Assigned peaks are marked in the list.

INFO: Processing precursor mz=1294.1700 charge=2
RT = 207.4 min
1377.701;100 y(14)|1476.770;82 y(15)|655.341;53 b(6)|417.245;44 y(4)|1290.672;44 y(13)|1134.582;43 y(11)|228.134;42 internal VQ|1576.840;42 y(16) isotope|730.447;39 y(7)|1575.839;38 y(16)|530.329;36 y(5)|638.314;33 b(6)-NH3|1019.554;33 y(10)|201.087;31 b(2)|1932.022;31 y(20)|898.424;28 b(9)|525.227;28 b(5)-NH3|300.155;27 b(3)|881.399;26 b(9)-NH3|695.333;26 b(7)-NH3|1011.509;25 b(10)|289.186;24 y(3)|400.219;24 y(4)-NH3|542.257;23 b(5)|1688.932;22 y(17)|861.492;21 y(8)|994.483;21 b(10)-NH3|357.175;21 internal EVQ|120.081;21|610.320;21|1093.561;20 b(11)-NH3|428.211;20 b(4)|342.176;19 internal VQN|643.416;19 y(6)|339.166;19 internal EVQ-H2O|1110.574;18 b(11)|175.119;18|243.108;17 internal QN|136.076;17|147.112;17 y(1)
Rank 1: AEVQNLGGELVVSGVDSAMSLIQAAK via the M+1 peak
Reliability: probable
Share of listed intensity explained: 94%
Protein match: Catenin alpha-1 (CTNNA1, P35221)

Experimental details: The sample was sourced from Homo sapiens. Experimental condition: run type: fraction series; strain: HEK293; material: cells; dose: 250 µg peptide; fraction: 02. Protein cleavage by trypsin. The experiment used HCD for fragmentation.